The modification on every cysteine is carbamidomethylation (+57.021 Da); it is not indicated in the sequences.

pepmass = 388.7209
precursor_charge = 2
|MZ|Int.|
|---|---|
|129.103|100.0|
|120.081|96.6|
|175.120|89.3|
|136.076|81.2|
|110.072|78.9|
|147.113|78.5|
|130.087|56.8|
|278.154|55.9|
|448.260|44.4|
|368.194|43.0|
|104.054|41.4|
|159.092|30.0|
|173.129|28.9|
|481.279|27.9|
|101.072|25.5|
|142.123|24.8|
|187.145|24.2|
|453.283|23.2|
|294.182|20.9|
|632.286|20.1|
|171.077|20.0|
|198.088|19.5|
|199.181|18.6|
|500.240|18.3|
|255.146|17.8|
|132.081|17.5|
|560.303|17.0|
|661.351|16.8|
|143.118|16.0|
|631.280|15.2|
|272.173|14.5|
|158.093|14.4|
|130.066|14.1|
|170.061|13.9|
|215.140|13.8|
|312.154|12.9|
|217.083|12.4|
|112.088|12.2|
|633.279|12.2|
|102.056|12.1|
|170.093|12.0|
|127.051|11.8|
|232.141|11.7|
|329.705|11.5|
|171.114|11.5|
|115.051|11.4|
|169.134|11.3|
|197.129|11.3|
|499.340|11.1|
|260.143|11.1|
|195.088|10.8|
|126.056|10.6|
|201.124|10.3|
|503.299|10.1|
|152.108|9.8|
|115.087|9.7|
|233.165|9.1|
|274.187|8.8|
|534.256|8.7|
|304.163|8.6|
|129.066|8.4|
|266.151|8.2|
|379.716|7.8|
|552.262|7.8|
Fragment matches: 147.113 = y1 +K; 278.154 = y2 +M; 448.260 = y4 +GI; 129.103 = y1-18; 130.087 = y1-17; 260.143 = y2-18; 198.088 = b2-18; 312.154 = b3-17; 368.194 = b4-18; 481.279 = b5-18; 101.072 = a1; 379.716 = parent-18^2+; 104.054 = immonium M
Plausible peptides:
- QSLGIMK - 95%
Calculated monoisotopic mass: 775.4262 Da
Cleavages seen: 3 of 6
Taxon: Neurospora crassa
Residues whose order the peaks leave open: Q1-L3, G4-I5

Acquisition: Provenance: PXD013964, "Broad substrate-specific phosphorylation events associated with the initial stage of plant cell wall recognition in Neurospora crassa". Sample source (organism): Neurospora crassa. Sample details: strain: FGSC 2489; genotype: wild type; medium: Vogel's salts, pre-grown on 2% sucrose; treatment: D-xylose; dose: 2 mM; time: 2 minute. Protease: trypsin. What were the spectra measured on? Q Exactive.